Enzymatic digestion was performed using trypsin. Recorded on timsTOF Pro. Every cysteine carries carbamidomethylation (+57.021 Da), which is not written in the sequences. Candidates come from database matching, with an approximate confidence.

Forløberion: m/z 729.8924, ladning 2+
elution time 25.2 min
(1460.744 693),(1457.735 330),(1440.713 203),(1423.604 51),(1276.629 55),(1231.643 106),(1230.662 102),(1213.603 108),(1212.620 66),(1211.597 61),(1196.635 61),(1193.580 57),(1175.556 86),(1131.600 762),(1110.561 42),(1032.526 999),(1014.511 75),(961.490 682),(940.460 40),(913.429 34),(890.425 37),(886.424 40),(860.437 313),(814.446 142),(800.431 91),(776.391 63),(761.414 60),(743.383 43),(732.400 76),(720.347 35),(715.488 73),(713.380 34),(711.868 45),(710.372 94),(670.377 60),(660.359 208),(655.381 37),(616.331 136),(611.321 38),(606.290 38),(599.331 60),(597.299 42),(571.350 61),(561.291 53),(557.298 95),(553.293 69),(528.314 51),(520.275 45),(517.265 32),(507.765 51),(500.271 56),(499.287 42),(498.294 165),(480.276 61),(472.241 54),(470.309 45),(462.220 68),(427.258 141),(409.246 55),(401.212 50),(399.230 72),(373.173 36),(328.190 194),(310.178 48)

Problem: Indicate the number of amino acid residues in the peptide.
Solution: 14 residues long.

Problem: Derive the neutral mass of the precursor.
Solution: Result 1457.770 Da; calc: (m/z − 1.00728) × 2.

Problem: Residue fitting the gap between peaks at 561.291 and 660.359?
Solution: Gap: 99.068 | Match: valine (V) | Residue mass: 99.068

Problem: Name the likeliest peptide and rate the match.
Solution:
1. EVVVATEAVVEDAK, 0.99

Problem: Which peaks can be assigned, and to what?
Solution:
b3-H2O+	310.178
b3+	328.190
int. ATEA	373.173
b4-H2O+	409.246
b4+	427.258
y4+	462.220
y9-H2O++	472.241
b5+	498.294
y10-H2O++	507.765
y11-H2O++	557.298
y5+	561.291
y6+	660.359
b7-H2O+	710.372
y7-H2O+	713.380
y8+	860.437
y9+	961.490
y10-H2O+	1014.511
y10+	1032.526
y11+	1131.600
y12+	1230.662

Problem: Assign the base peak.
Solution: You are looking at y10+ at m/z 1032.526, which corresponds to the last 10 residues (ATEAVVEDAK), charge 1+.

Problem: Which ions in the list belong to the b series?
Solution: b3, b4 and b5.